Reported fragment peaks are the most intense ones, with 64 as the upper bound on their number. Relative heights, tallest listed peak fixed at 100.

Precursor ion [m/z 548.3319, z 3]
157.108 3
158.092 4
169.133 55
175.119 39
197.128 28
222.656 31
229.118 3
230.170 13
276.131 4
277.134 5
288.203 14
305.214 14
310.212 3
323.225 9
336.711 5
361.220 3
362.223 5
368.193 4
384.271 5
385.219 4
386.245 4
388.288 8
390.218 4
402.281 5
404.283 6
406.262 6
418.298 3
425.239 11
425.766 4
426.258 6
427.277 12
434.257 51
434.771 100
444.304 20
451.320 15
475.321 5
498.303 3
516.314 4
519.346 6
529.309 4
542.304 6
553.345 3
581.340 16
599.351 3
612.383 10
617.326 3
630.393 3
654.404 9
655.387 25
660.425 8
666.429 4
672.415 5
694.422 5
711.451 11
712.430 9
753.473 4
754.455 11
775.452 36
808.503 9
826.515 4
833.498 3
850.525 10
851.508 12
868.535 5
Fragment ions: 157.108: y1-H2O, 158.092: y1-NH3, 169.133: PV-CO internal, 175.119: y1, 197.128: PV internal, 222.656: y3^2, 229.118: ID internal, 288.203: y2, 305.214: cleaved tag, 310.212: PVL internal, 336.711: y5^2, 385.219: LDR internal, 386.245: y6^2, 406.262: a1, 425.239: IDPV internal, 425.766: y7-H2O^2, 426.258: y7-NH3^2, 427.277: y3-NH3, 434.257: b1, 434.771: y7^2, 444.304: y3, 498.303: LDRI internal, 519.346: a2, 542.304: y4-NH3, 581.340: PVLDR internal, 654.404: y5-H2O, 655.387: y5-NH3, 660.425: b3, 672.415: y5, 694.422: PVLDRI internal, 753.473: y6-H2O, 754.455: y6-NH3, 775.452: b4, 850.525: y7-H2O, 851.508: y7-NH3, 868.535: y7
Peptide call: (tmtpro)-EIIDPVLDRIR, confident
Share of listed intensity explained: 78%
Bond coverage: 8 of 10
Protein: Tubulin alpha-4A chain (Tuba4a, Q5XIF6)
Organism: Rattus norvegicus
Residues the ladder does not order: L7-D8

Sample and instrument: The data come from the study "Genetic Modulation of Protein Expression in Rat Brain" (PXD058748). Sample species: Rattus norvegicus. Recorded for this sample: material: whole brain. Digestion was done with trypsin. Setup: Orbitrap Fusion, HCD.